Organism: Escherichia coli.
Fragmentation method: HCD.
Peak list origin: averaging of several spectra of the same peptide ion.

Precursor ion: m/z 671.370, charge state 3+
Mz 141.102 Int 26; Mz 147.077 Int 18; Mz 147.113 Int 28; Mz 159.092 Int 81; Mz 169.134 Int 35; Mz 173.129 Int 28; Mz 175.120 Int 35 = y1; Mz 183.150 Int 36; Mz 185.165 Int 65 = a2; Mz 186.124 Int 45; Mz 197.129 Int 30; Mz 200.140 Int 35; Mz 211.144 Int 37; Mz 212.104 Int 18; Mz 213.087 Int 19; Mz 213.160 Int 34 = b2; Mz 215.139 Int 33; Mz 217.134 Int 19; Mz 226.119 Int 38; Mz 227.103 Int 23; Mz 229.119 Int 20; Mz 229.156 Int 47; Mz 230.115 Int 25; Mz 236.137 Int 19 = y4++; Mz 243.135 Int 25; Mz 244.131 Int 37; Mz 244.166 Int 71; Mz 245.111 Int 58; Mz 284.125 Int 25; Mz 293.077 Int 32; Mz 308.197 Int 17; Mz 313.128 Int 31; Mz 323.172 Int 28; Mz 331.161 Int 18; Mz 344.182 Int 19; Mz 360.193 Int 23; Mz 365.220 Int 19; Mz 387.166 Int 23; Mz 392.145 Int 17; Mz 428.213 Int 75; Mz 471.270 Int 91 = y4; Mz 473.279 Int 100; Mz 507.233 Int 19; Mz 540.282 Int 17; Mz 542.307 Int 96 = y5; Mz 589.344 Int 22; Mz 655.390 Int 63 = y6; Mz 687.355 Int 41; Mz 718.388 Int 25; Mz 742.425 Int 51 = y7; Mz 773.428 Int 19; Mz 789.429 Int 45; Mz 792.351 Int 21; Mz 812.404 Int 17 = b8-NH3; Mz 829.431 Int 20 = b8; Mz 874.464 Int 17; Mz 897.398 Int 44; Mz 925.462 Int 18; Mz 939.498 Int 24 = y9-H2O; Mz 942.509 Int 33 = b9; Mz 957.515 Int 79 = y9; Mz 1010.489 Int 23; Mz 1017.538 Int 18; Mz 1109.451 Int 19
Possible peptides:
1) VLGNMVTNLINTSIAPAQR (99%)
Formula: C86H150N26O27S | Share of listed intensity explained: 28% | Cleavages seen: 9 of 18 | Taxon: Escherichia coli | Order not fixed by the main ion series: V1-L2, G3-N8, N11-T12, P16-Q18